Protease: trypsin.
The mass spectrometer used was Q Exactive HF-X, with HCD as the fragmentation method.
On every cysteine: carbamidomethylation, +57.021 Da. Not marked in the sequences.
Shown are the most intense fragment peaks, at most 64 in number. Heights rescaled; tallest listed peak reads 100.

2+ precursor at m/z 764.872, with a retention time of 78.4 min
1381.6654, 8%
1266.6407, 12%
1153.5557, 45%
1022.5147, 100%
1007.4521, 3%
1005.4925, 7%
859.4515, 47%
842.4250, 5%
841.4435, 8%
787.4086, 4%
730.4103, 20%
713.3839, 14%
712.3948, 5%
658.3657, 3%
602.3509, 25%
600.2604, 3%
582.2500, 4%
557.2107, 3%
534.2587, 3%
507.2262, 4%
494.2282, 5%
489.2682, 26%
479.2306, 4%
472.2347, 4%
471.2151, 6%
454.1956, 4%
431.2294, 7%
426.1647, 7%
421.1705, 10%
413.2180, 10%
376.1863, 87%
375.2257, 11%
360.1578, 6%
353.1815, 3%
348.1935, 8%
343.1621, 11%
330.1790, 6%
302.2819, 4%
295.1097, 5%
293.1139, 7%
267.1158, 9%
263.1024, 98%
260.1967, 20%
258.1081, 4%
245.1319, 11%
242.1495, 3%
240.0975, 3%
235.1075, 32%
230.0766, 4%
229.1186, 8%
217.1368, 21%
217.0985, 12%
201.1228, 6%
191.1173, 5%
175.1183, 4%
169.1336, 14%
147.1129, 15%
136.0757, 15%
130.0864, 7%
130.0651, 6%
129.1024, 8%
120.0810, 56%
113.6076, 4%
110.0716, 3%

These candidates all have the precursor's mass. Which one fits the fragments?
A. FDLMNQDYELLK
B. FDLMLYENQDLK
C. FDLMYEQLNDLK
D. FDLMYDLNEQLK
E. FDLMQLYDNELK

Which one? C, FDLMYEQLNDLK. The b and y ions that match come to 9 for A, 10 for B, 14 for C, 10 for D and 9 for E.

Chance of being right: 99%
Interpreted peaks:
120.0810  Imm-F
129.1024  y1-H2O
130.0864  y1-NH3
136.0757  Imm-Y
147.1129  y1
201.1228  internal DL-CO
217.1368  internal LM-CO
229.1186  internal DL
230.0766  internal ND
235.1075  a2
240.0975  internal EQ-H2O
242.1495  internal QL
245.1319  internal LM
258.1081  internal EQ
260.1967  y2
263.1024  b2
267.1158  internal MY-CO
293.1139  internal YE
295.1097  internal MY
343.1621  internal LND
348.1935  a3
360.1578  internal DLM
375.2257  y3
376.1863  b3
421.1705  internal YEQ
479.2306  a4
489.2682  y4
507.2262  b4
534.2587  internal YEQL
602.3509  y5
712.3948  y6-H2O
713.3839  y6-NH3
730.4103  y6
841.4435  y7-H2O
842.4250  y7-NH3
859.4515  y7
1005.4925  y8-NH3
1022.5147  y8
1153.5557  y9
1266.6407  y10
1381.6654  y11